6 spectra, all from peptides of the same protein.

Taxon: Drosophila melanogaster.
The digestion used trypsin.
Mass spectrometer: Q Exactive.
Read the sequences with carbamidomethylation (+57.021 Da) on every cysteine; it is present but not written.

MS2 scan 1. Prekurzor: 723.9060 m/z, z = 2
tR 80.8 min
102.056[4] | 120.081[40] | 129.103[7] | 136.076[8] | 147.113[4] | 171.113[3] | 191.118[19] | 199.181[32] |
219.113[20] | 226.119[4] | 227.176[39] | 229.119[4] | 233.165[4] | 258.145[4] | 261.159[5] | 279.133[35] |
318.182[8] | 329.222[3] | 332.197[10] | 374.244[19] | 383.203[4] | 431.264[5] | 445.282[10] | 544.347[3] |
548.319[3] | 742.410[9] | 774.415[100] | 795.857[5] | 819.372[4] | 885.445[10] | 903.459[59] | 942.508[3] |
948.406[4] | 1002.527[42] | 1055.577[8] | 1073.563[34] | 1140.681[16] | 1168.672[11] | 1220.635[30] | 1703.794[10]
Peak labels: 774.415 = y_6; 903.459 = y_7; 1002.527 = y_8; 120.081 = F immonium; 227.176 = b_2; 279.133 = y_2; 1073.563 = y_9; 199.181 = a_2; 1220.635 = y_10; 219.113 = FA internal; 374.244 = b_3; 191.118 = FA-CO internal; 1140.681 = a_10; 1168.672 = b_10; 445.282 = b_4; 332.197 = LFA internal; 885.445 = y_7-H2O; 318.182 = FAV internal; 136.076 = Y immonium; 431.264 = LFAV internal; 261.159 = LF internal; 229.119 = VE internal; 102.056 = E immonium; 233.165 = LF-CO internal; 383.203 = PER internal; 544.347 = b_5; 171.113 = AV internal; 548.319 = y_4
Hits:
1. LLFAVEPERIPY	almost certain, 99%

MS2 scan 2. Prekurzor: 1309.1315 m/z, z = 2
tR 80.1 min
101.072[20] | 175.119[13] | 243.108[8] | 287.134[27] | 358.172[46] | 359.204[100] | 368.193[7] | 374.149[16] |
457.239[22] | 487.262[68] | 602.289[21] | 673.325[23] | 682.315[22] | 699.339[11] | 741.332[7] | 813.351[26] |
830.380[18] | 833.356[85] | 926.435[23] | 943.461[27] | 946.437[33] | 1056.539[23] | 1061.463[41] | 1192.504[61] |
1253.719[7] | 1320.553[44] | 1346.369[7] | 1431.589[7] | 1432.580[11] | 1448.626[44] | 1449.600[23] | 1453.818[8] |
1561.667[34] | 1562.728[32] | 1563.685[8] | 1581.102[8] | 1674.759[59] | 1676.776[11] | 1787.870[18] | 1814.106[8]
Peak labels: 359.204 = y_3; 833.356 = y_7; 487.262 = y_4; 1192.504 = y_10; 358.172 = b_4; 1320.553 = y_11; 1448.626 = y_12; 1061.463 = y_9; 946.437 = y_8; 943.461 = b_9; 287.134 = b_3; 813.351 = b_8-NH3; 673.325 = y_6; 926.435 = b_9-NH3; 1056.539 = b_10; 682.315 = b_7-NH3; 457.239 = b_5; 602.289 = y_5; 101.072 = Q immonium; 1787.870 = y_15; 830.380 = b_8; 374.149 = NQM internal; 175.119 = y_1; 699.339 = b_7; 1432.580 = y_12-NH3 iso1; 243.108 = NQ internal; 1431.589 = y_12-NH3
Hits:
1. ASQAVNQMLLLQQMDICADQPSR	almost certain, 99%

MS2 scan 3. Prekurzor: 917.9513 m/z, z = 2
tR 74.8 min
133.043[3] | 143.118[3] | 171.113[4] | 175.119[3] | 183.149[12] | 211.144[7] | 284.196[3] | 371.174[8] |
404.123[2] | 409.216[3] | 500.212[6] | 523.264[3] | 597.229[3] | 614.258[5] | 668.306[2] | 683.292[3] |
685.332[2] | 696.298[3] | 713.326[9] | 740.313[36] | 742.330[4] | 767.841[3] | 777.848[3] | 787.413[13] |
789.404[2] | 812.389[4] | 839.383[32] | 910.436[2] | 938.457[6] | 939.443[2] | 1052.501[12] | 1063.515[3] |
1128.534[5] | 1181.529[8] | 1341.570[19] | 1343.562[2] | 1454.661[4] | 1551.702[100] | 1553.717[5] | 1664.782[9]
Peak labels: 1551.702 = y_13; 740.313 = y_6; 839.383 = y_7; 1341.570 = y_11; 183.149 = IP-CO internal; 1052.501 = y_9; 1664.782 = y_14; 713.326 = PLCENV internal; 371.174 = PLC internal; 1181.529 = y_10; 211.144 = IP internal; 938.457 = y_8; 614.258 = PLCEN internal; 171.113 = b_2; 1454.661 = y_12; 683.292 = y_5; 767.841 = y_13-NH3^2+; 143.118 = a_2; 409.216 = y_3; 523.264 = y_4; 175.119 = y_1; 133.043 = C(cam) immonium; 284.196 = b_3; 404.123 = CEN internal
Hits:
1. GLIPLCENVVGCNSFR	almost certain, 99%

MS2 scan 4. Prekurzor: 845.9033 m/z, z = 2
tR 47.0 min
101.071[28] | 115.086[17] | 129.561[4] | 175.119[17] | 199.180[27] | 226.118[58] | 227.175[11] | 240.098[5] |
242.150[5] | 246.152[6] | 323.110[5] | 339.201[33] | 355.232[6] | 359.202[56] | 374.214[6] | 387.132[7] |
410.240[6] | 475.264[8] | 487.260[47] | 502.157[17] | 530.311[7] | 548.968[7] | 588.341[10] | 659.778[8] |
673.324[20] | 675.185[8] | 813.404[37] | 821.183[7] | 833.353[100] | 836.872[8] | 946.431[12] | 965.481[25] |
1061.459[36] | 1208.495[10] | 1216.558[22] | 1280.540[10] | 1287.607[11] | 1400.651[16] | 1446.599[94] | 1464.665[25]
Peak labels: 833.353 = y_7; 1446.599 = y_12-H2O; 226.118 = QP internal; 359.202 = y_3; 487.260 = y_4; 1061.459 = y_9; 101.071 = Q immonium; 199.180 = a_2; 673.324 = y_6; 175.119 = y_1; 946.431 = y_8; 227.175 = b_2; 1208.495 = y_10; 659.778 = y_11-H2O^2+; 355.232 = b_3; 242.150 = LQ internal
Hits:
1. LLQQM[+15.9949]DICADQPSR	almost certain, 99%

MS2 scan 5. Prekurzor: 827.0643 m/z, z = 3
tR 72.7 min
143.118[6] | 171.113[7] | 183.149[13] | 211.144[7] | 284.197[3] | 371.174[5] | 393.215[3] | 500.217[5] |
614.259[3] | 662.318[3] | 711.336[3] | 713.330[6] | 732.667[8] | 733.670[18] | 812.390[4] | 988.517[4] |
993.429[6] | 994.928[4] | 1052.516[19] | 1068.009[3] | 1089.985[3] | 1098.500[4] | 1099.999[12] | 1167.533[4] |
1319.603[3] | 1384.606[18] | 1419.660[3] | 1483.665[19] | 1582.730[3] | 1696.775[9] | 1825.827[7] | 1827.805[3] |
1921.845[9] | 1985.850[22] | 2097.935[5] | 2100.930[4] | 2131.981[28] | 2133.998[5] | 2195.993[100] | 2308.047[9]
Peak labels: 2195.993 = y_19; 2131.981 = y_19-CH4SO; 1985.850 = y_17; 1483.665 = y_13; 1052.516 = y_9; 1384.606 = y_12; 183.149 = IP-CO internal; 1696.775 = y_15; 1921.845 = y_17-CH4SO; 732.667 = y_19^3+; 211.144 = IP internal; 171.113 = b_2; 1825.827 = y_16; 713.330 = PLCENV internal; 143.118 = a_2; 993.429 = y_17^2+; 371.174 = PLC internal; 500.217 = PLCE internal; 1098.500 = y_19^2+; 1167.533 = y_10; 988.517 = y_9-CH4SO; 393.215 = y_3; 284.197 = b_3; 1582.730 = y_14; 614.259 = PLCEN internal; 1419.660 = y_13-CH4SO; 662.318 = y_6; 1089.985 = y_19-NH3^2+
Hits:
1. GLIPLCENVVGCN[+0.9840]SFRPGDM[+15.9949]VK	highly likely, 90%
2. GLIPLCENVVGCN[+0.9840]SFRP[+15.9949]GDMVK	less likely, 5%
The peaks do not settle the modification site.

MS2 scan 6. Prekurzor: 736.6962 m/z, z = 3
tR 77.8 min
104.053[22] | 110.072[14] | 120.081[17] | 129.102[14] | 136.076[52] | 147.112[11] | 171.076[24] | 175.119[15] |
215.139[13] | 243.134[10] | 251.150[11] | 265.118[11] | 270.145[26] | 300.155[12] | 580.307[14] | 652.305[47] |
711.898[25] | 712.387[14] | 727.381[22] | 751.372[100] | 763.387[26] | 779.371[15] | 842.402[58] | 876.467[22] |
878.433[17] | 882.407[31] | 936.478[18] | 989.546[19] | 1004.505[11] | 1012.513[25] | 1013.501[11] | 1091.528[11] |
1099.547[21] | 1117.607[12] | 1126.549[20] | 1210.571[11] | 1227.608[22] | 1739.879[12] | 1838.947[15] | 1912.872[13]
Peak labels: 751.372 = b_7; 842.402 = y_6; 136.076 = Y immonium; 652.305 = b_6; 882.407 = b_8; 1012.513 = y_8; 104.053 = M immonium; 1227.608 = y_10; 727.381 = y_5; 1126.549 = y_9; 120.081 = F immonium; 175.119 = y_1; 580.307 = y_4; 110.072 = H immonium; 300.155 = IDA internal; 251.150 = b_2; 1210.571 = y_10-NH3
Hits:
1. HIDATNVMVTNGIDFEYLR	almost certain, 99%

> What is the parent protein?
Cytosol aminopeptidase (S-Lap1, Q9VSM6).

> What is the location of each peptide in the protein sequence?
ASQAVNQMLLLQQMDICADQPSR (32-54), LLQQMDICADQPSR (41-54), LLFAVEPERIPY (107-118), GLIPLCENVVGCNSFR (359-374), GLIPLCENVVGCNSFRPGDMVK (359-380), HIDATNVMVTNGIDFEYLR (508-526).

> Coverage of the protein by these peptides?
Sequence coverage is 14% (76 of 555 residues).